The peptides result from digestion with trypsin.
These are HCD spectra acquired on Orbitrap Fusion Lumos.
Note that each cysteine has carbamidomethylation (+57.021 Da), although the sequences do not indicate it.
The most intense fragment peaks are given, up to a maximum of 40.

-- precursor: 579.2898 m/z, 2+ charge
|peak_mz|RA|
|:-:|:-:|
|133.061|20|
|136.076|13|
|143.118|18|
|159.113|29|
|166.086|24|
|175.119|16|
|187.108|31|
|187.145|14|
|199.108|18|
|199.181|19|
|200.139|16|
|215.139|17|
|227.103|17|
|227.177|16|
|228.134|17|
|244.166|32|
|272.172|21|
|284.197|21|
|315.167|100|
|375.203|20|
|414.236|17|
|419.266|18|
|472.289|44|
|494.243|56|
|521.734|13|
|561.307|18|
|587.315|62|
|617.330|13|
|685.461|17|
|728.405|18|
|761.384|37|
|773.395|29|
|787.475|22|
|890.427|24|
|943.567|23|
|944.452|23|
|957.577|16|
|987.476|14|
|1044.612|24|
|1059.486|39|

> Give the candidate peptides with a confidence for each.
VNGNWDSLPR
Reliability: 0.99

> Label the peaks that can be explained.
587.32 (y5), 472.29 (y4), 773.40 (y6), 944.45 (y8), 272.17 (y2), 175.12 (y1)